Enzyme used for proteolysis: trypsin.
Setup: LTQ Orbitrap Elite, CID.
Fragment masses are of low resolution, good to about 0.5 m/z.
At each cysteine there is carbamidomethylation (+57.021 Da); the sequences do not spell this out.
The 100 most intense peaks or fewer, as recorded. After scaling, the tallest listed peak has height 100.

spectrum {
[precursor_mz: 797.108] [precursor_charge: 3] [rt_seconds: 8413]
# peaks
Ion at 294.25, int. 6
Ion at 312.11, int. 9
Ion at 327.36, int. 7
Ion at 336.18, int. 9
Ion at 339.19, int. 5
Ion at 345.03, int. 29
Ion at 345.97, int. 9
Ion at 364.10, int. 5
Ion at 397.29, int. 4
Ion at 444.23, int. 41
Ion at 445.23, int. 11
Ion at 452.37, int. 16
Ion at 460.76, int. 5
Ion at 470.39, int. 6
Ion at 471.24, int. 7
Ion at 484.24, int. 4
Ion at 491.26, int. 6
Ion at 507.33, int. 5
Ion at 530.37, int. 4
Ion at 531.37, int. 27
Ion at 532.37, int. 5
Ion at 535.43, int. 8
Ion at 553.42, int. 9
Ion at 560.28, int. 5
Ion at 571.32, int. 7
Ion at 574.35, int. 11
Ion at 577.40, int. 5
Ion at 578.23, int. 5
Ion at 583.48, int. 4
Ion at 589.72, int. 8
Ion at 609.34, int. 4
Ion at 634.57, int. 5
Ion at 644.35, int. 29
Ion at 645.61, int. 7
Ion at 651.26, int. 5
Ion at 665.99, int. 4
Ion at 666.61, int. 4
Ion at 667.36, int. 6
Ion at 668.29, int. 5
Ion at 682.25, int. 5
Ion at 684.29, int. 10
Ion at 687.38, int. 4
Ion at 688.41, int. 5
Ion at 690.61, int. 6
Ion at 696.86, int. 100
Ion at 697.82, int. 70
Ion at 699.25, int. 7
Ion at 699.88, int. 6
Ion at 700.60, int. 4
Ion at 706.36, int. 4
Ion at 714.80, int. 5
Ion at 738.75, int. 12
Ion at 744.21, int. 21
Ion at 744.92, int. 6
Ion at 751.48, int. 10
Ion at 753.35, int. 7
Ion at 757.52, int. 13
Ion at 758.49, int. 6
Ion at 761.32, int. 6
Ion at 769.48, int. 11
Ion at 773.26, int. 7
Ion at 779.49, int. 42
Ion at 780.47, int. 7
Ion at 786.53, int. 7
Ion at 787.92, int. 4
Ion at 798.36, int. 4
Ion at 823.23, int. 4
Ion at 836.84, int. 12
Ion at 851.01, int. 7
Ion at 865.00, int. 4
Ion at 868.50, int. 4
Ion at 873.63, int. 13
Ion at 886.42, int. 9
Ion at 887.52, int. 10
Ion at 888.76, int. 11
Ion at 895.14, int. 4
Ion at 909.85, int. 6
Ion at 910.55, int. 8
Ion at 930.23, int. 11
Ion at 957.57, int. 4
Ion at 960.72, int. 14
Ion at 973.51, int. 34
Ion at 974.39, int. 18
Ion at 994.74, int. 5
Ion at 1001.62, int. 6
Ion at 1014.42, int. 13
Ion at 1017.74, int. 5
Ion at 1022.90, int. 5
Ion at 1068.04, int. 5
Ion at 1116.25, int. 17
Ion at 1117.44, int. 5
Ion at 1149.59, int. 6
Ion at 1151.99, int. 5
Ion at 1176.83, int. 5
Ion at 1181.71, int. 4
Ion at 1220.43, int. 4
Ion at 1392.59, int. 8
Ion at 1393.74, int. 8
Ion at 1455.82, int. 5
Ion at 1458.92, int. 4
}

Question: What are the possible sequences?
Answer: ASPTLTFTDINRVSELLSVPTK
Probability: 0.99

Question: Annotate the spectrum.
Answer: {"345.03": "y3", "444.23": "y4", "445.23": "y4 isotope", "531.37": "y5", "532.37": "y5 isotope", "571.32": "b6", "644.35": "y6", "757.52": "y7", "758.49": "y7 isotope", "836.84": "y15^2+", "868.50": "y8-H2O", "873.63": "b16^2+", "886.42": "y8", "930.23": "b17^2+", "960.72": "y17^2+", "973.51": "y9", "974.39": "y9 isotope", "1116.25": "y20^2+", "1455.82": "y13"}

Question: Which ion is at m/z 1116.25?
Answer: The identity of the m/z 1116.25 peak is y20^2+: the last 20 residues (PTLTFTDINRVSELLSVPTK), charge 2+.

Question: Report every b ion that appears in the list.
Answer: b6, b16 and b17.

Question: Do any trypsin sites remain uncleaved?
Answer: Uncut after R12; total 1.

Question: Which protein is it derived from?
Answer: Lipid A 1-diphosphate synthase (lpxT, P76445), residues 118 to 139.